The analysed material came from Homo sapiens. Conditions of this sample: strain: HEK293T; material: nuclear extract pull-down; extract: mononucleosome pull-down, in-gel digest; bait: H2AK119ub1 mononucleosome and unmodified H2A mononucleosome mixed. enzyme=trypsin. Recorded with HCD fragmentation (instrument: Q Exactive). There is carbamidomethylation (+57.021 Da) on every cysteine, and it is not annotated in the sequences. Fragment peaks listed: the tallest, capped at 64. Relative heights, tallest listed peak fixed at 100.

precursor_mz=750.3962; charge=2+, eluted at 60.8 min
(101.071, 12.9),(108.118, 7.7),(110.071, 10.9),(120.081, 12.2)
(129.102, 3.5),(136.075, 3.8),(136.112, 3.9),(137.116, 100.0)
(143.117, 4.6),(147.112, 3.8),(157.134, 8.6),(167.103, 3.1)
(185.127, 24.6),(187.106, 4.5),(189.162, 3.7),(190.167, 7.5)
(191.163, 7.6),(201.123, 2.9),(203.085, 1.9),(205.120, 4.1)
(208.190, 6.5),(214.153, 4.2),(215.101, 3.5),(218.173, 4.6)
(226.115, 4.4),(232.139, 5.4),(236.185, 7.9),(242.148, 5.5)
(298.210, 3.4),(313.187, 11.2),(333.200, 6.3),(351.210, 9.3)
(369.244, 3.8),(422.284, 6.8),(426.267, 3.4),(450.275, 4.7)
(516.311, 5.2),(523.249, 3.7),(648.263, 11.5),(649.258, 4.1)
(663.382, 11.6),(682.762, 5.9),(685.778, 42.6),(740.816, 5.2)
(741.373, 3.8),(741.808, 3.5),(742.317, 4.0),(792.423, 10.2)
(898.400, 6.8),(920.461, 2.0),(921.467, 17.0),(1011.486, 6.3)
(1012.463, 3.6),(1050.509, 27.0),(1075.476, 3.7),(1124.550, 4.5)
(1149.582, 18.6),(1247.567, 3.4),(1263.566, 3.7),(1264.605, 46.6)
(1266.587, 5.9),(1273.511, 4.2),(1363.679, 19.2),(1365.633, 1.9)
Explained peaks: y1 185.127 | y2 298.210 | y3 369.244 | y4 516.311 | y5 663.382 | y6 792.423 | y7 921.467 | y8 1050.509 | y9 1149.582 | y10 1264.605 | y11 1363.679 | b2 236.185 | b3 351.210 | b4 450.275 | y10-NH3 1247.567 | b2-H2O 218.173 | b3-H2O 333.200 | a2 208.190 | a4 422.284 | imm(F) 120.081
Proposed sequence: K[Label:13C(6)15N(2)]VDVEEEFFALR[Label:13C(6)15N(4)]
Estimated confidence: 0.99
PTMs: a heavy SILAC label on K1 and a heavy SILAC label on R12; Chemical formula: C56[13C]12H104N10[15N]6O21; Cleavages seen: 11 of 11; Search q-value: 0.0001; Taxon: Homo sapiens; Measured neutral mass: 1498.778 Da; Stretches of unproven order: none